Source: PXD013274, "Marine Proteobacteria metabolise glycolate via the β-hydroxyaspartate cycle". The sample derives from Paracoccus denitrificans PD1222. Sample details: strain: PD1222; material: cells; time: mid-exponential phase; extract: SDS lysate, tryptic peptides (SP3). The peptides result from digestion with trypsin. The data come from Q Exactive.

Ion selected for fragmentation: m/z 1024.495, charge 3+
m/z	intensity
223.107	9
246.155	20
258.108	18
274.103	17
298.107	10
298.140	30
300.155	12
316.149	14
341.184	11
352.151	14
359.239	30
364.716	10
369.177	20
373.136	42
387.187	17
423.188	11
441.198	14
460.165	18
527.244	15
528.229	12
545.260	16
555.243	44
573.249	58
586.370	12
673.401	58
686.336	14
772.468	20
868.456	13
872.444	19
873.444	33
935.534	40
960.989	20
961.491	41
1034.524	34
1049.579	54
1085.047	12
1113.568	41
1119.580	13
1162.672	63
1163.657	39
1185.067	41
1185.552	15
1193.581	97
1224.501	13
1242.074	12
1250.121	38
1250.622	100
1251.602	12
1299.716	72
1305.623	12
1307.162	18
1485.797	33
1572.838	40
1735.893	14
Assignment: GEADSLIC[Carbamidomethyl]GTFGQYSWHLNYVSQVLAR - 99%
Modified residues: carbamidomethylation on C8
Elemental formula: C137H203N37O42S
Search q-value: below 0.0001
Protein: Malate dehydrogenase (Oxaloacetate-decarboxylating) (NADP(+))., Phosphate acetyltransferase (Pden_2224, A1B472)
Protein positions: 550-576
Organism: Paracoccus denitrificans
Observed mass: 3070.463 Da
Residues whose order the peaks leave open: G1-A3, G12-Q13, Q23-V24, A26-R27
Matched peaks:
y2	246.16
y3	359.24
y5	586.37
y6	673.40
y7	772.47
y8	935.53
y9	1049.58
y10	1162.67
y11	1299.72
y12	1485.80
y13	1572.84
y14	1735.89
y14²⁺	868.46
y16²⁺	960.99
y17²⁺	1034.52
y18²⁺	1085.05
y19²⁺	1113.57
y20²⁺	1193.58
y21²⁺	1250.12
b3	258.11
b4	373.14
b5	460.17
b6	573.25
b7	686.34
y20-NH3²⁺	1185.07
b6-H2O	555.24
a6	545.26
internal-ADS	274.10
internal-DSL-H2O	298.14
internal-DSL	316.15
internal-ADSL	387.19
y16²⁺ 13C	961.49
y21²⁺ 13C	1250.62